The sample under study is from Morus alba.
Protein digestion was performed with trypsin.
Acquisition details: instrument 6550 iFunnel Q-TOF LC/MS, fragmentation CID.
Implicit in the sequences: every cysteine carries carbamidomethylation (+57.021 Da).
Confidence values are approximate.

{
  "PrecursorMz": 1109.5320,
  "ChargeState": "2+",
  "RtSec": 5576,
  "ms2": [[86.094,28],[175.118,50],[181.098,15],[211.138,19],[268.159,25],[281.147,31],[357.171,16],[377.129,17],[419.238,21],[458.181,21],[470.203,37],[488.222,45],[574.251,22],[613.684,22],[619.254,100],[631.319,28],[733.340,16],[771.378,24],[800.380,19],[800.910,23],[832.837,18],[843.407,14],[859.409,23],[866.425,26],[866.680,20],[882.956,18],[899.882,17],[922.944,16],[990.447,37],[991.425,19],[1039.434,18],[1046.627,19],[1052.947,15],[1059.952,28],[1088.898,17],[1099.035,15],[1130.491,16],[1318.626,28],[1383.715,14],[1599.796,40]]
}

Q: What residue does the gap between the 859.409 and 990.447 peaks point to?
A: The spacing of 131.038 matches methionine (M), whose residue mass is 131.040.

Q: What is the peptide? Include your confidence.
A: EIMNMPAIQSLMNNPDLMR - 99%

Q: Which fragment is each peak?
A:
ion	m/z
L/I immonium	86.094
y1	175.118
int(MNM)	377.129
y3	419.238
b4-H2O	470.203
b4	488.222
b5	619.254
y5	631.319
y7	859.409
y16++	922.944
y8	990.447
y11	1318.626
y14	1599.796

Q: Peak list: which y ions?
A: y1, y3, y5, y7, y8, y11, y14 and y16.